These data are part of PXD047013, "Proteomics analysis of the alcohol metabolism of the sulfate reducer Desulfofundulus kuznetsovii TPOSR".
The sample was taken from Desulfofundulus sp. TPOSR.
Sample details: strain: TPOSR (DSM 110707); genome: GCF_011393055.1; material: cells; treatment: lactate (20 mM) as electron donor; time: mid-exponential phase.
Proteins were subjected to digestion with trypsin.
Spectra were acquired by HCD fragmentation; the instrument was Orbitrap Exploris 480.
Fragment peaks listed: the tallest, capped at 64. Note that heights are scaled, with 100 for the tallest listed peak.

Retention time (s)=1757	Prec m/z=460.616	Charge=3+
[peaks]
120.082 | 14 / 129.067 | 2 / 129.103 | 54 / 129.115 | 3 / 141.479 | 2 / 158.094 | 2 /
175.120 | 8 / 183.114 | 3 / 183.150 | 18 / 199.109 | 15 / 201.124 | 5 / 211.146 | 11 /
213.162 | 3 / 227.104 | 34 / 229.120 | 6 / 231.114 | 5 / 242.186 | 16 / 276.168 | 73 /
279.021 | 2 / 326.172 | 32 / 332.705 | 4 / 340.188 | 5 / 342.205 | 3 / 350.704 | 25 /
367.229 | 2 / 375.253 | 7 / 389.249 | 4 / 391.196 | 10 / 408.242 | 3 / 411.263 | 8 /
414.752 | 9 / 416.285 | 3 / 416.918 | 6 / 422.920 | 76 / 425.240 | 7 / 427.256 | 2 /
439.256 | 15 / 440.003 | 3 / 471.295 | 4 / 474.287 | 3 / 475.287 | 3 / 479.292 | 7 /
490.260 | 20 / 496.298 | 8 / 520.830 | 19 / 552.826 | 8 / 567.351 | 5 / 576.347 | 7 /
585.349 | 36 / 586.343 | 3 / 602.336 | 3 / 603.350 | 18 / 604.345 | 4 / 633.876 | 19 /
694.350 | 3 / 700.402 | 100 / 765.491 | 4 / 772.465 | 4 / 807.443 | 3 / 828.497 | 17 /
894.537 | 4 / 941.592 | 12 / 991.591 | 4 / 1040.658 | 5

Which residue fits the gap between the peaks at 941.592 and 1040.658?
The step is 99.066; valine (V) has residue mass 99.068 and matches it.

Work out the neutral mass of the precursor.
Mass (neutral) 1378.826 Da, computed as (m/z − 1.00728) × 3.

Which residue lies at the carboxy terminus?
The residue is arginine (R).

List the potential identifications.
- LPEVLKPLVDTR (0.99)

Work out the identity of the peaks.
700.402 → y6
422.920 → y11^3+
276.168 → y2
585.349 → y10^2+
227.104 → int PE
326.172 → int PEV
350.704 → y6^2+
490.260 → y4
520.830 → y9^2+
633.876 → y11^2+
183.150 → a2
603.350 → y5
828.497 → y7
242.186 → int LK
199.109 → int PE-CO
439.256 → b4
941.592 → y8
211.146 → b2
391.196 → y3
414.752 → y7^2+
175.120 → y1
411.263 → a4
576.347 → y10-H2O^2+
425.240 → int PLVD
229.120 → int EV
201.124 → int EV-CO
567.351 → int PEVLK
340.188 → b3
1040.658 → y9
471.295 → y8^2+
389.249 → b7^2+
342.205 → int EVL
213.162 → int VL
129.115 → imm R
158.094 → y1-NH3